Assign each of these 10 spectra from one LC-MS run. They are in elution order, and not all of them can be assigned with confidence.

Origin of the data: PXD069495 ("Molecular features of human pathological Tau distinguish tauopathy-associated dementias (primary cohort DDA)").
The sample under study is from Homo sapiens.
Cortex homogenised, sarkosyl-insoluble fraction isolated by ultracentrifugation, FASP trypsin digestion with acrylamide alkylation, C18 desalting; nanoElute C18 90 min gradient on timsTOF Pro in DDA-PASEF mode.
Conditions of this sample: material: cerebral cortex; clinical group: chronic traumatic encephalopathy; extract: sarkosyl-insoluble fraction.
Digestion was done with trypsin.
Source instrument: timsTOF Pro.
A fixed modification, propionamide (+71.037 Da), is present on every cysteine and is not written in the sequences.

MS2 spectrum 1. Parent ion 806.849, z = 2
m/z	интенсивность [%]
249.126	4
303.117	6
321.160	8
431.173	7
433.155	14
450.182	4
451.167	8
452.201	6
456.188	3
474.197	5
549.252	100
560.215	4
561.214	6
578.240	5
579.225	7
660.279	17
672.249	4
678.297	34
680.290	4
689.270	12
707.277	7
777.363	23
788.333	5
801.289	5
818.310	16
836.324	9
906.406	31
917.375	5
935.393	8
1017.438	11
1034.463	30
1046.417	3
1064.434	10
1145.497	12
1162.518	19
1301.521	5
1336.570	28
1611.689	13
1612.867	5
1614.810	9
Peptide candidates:
* EFCQQEVEPMCK | confident
Elemental formula: C67H105N17O23S3 | Observed mass: 1611.683 Da
What each peak is: a2 249.126 | y2 321.160 | int. CQQ 431.173 | b3-18 433.155 | int. FCQ 450.182 | b3 451.167 | y3 452.201 | y4 549.252 | int. CQQE 560.215 | b4-18 561.214 | int. FCQQ 578.240 | b4 579.225 | y5-18 660.279 | y5 678.297 | b5-18 689.270 | b5 707.277 | y6 777.363 | b6-18 818.310 | b6 836.324 | y7 906.406 | b7-18 917.375 | b7 935.393 | y8-17 1017.438 | y8 1034.463 | b8-18 1046.417 | b8 1064.434 | y9-17 1145.497 | y9 1162.518 | y10 1336.570

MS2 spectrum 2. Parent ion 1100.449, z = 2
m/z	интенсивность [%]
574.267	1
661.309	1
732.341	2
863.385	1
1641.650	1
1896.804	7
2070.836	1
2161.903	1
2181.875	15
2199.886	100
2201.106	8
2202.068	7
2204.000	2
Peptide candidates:
* ECPSDECGAGVFMASHFDR | fairly confident
Elemental formula: C91H134N26O32S3 | Observed mass: 2198.883 Da
What each peak is: y4 574.267 | y5 661.309 | y6 732.341 | y7 863.385 | y17 1896.804 | y18 2070.836 | precursor 2199.886

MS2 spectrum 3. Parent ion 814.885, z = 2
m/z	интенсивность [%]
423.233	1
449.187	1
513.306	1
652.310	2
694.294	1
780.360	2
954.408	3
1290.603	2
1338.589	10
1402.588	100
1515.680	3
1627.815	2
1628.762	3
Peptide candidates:
* IIPGFM(+15.99)CQGGDFTR | fairly confident
Elemental formula: C71H109N19O21S2 | Observed mass: 1627.755 Da
What each peak is: y3 423.233 | int. PGFM(+15.99) 449.187 | y6 652.310 | y7 780.360 | y8 954.408 | y12-64 1338.589 | y12 1402.588 | y13 1515.680 | precursor 1628.762

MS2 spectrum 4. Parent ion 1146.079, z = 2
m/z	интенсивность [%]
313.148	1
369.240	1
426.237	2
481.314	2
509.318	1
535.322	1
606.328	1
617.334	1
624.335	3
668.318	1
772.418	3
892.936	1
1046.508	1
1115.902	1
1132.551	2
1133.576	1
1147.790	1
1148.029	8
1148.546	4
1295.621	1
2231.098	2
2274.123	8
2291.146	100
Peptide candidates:
* GPAIGIDLGTTYSCVGVFQHGK | tentative
Observed mass: 2290.143 Da
What each peak is: a6 481.314 | b6 509.318 | b7-18 606.328 | b7 624.335 | y7 772.418 | y10 1132.551 | y11 1295.621 | precursor 2291.146

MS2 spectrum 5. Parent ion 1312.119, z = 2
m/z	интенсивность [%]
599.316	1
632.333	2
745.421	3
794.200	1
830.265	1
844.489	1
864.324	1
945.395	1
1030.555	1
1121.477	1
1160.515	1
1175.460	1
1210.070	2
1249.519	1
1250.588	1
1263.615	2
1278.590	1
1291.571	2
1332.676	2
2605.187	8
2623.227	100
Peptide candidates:
* LNEDM(+15.99)ACSVAGITSDANVLTNELR | fairly confident
Elemental formula: C106H179N31O42S2 | Observed mass: 2622.223 Da
What each peak is: y5 632.333 | y6 745.421 | y7 844.489 | b7 864.324 | b12 1291.571 | y12 1332.676 | precursor 2623.227

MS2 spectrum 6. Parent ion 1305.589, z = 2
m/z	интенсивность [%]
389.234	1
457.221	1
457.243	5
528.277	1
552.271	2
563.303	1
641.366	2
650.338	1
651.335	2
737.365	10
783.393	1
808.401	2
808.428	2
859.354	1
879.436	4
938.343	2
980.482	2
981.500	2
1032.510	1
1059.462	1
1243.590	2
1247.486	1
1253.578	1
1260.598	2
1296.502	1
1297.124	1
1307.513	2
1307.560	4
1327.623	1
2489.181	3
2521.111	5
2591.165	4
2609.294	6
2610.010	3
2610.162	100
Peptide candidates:
* LCYVALDFEQEM(+15.99)AMAASSSSLEK | tentative
* LCYVALDFEQEMAM(+15.99)AASSSSLEK | tentative
Too few site-determining ions to place the modification firmly.
Observed mass: 2609.163 Da
What each peak is, taking the likeliest candidate: y3 389.234 | y5 563.303 | y6 650.338 | y7 737.365 | y8 808.401 | y9 879.436 | b10 1253.578 | precursor 2610.162

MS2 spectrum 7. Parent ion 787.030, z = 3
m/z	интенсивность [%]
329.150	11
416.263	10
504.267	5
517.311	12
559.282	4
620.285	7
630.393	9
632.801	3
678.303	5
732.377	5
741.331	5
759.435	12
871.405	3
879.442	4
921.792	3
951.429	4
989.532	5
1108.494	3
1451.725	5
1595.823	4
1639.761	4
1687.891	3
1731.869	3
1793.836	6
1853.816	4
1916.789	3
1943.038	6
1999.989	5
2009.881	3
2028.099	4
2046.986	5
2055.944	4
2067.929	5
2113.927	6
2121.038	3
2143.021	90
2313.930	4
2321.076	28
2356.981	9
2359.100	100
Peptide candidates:
* TDPHLCDFLETHFLDEEVK | fairly confident
Elemental formula: C105H155N25O35S | Observed mass: 2358.068 Da
What each peak is: y4 504.267 | y9^2+ 559.282 | y6 732.377 | y7 879.442 | b17 2113.927 | y17 2143.021 | precursor 2359.100

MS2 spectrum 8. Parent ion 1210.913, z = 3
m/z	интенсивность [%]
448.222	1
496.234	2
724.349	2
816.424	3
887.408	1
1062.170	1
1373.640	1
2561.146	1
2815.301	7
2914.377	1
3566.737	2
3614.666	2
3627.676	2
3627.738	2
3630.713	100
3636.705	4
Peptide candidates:
* IGYNPATVPFVPISGWHGDNM(+15.99)LEPSPNM(+15.99)PWFK | tentative
Observed mass: 3629.717 Da
What each peak is: b4 448.222 | y5 724.349 | b8 816.424 | y24 2815.301 | y25 2914.377 | precursor 3630.713

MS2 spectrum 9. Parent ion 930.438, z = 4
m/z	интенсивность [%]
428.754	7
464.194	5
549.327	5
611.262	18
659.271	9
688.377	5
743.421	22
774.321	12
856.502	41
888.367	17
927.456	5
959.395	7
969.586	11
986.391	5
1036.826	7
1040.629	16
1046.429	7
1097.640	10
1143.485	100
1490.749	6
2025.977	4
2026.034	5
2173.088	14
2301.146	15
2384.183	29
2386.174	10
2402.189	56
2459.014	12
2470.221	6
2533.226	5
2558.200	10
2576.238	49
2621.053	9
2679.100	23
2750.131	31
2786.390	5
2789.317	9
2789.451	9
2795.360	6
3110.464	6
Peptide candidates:
* RPYGVGLLIAGYDDMGPHIFQTCPSANYFDCR | confident
Elemental formula: C166H244N44O48S3 | Observed mass: 3717.723 Da
What each peak is: b8^2+ 428.754 | y3 464.194 | b11^2+ 549.327 | y4 611.262 | y10^2+ 659.271 | b13^2+ 688.377 | b7 743.421 | y5 774.321 | b8 856.502 | y6 888.367 | y7 959.395 | b9 969.586 | b28^3+ 1036.826 | b10 1040.629 | y8 1046.429 | b11 1097.640 | y9 1143.485 | b14 1490.749 | b19 2026.034 | b20 2173.088 | b21 2301.146 | b22-18 2384.183 | b22 2402.189 | y20 2459.014 | b23-18 2558.200 | b23 2576.238 | y22 2679.100 | y23 2750.131

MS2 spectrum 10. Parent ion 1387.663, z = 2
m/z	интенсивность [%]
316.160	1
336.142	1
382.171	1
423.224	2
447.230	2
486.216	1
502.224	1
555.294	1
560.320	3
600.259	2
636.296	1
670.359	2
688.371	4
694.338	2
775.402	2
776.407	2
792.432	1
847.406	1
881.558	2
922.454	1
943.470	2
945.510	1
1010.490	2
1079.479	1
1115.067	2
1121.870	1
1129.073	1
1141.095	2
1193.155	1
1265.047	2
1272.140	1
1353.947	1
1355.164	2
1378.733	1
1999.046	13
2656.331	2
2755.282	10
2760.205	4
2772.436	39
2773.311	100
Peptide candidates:
* VSM(+15.99)ILQSPAFCEELESMIQEQFK | fairly confident
Elemental formula: C121H192N28O40S3 | Observed mass: 2773.311 Da
What each peak is: b4 447.230 | b5 560.320 | b6-18 670.359 | b6 688.371 | b7 775.402 | y6 792.432 | y8 1010.490